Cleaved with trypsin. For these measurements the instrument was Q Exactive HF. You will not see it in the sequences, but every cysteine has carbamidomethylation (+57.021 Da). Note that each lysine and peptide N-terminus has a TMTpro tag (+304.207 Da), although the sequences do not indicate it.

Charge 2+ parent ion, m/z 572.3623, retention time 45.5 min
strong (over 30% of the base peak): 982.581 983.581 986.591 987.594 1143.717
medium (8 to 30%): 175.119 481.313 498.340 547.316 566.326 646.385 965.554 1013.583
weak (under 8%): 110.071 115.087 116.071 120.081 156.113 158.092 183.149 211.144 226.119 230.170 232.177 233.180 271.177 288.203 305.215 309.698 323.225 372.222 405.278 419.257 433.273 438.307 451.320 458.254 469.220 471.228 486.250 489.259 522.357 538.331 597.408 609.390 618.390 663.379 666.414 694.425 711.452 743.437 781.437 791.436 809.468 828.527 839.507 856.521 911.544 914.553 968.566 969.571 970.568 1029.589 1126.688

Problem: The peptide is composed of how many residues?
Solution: It contains 7 residues.

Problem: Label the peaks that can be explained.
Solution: 175.119 y1, 288.203 y2, 498.340 y4, 597.408 y5, 711.452 y6, 433.273 b1, 547.316 b2, 646.385 b3, 743.437 b4, 856.521 b5, 158.092 y1-NH3, 271.177 y2-NH3, 481.313 y4-NH3, 694.425 y6-NH3, 405.278 a1, 618.390 a3, 828.527 a5, 1143.717 p, 305.215 intact tag

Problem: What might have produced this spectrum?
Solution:
  QNVPIIR (0.99)

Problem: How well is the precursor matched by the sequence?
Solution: A theoretical m/z of 572.3621 puts the error at +0.4 ppm.

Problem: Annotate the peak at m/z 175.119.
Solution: The peak at m/z 175.119 is y1: the last residue (R), charge 1+.

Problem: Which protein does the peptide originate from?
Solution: Vacuolar protein sorting-associated protein 53 homolog (Vps53, A6HGU5), residues 647 to 653; the same sequence is also encoded elsewhere (other genes: 1).